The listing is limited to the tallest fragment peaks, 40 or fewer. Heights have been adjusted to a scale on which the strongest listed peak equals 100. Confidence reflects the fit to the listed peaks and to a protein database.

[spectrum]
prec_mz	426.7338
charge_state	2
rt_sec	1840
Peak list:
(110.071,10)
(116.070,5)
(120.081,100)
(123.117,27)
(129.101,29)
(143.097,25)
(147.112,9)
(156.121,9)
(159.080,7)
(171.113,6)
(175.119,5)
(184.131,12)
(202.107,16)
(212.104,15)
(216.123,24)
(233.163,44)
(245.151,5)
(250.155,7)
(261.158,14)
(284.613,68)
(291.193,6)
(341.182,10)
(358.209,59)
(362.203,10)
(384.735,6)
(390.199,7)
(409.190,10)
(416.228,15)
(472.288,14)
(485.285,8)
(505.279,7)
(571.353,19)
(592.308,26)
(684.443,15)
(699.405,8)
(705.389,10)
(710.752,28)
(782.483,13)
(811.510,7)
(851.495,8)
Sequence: FLSFPNK (high, 99%)
PTMs: none; Elemental formula: C42H61N9O10; Calculated monoisotopic mass: 851.4541 Da; Bonds covered: 6 of 6; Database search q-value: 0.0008; Peptide ends: one end was not made by the enzyme
Annotated peaks: 120.081 -> immonium F; 358.209 -> y3+; 233.163 -> a2+; 129.101 -> y1-H2O+; 592.308 -> b5+; 261.158 -> b2+; 341.182 -> y3-NH3+; 705.389 -> y6+; 147.112 -> y1+; 505.279 -> y4+

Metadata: Protease: trypsin.